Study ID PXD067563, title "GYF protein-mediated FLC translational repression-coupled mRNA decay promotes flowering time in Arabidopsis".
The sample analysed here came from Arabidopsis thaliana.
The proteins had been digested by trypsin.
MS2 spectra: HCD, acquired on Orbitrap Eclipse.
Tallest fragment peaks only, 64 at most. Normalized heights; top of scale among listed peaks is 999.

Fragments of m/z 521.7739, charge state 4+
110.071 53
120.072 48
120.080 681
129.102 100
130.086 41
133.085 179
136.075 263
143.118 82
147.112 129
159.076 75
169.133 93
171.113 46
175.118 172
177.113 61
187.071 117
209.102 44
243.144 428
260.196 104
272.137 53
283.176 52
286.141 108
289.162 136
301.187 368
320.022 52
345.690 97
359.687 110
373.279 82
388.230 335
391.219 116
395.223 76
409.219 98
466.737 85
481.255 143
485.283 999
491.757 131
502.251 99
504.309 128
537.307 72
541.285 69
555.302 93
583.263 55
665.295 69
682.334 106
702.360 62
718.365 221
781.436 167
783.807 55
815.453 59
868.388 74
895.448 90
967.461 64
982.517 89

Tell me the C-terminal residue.
The residue is lysine (K).

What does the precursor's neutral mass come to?
Subtract 1.00728 from the m/z and multiply the result by 4: 2083.066 Da.

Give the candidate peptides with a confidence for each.
KFHAAYVDAVSNPFHVPGK (firm)

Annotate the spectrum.
110.071: immonium H, 120.080: immonium F, 129.102: y1-H2O, 130.086: y1-NH3, 136.075: immonium Y, 143.118: int AV-CO, 147.112: y1, 159.076: int DA-CO, 171.113: int AV, 187.071: int DA, 209.102: int HA, 283.176: y3-H2O, 286.141: int VDA, 301.187: y3, 359.687: b6^2+, 391.219: y7^2+, 395.223: b3-H2O, 409.219: b7^2+, 466.737: b8^2+, 481.255: int PFHV, 491.757: y9^2+, 502.251: b9^2+, 537.307: y5, 541.285: y10^2+, 555.302: b5, 718.365: b6, 781.436: y7, 982.517: y9

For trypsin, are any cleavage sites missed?
Yes: after K1 (1 in all).

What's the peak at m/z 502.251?
The peak at m/z 502.251 is b9^2+: the first 9 residues (KFHAAYVDA), charge 2+.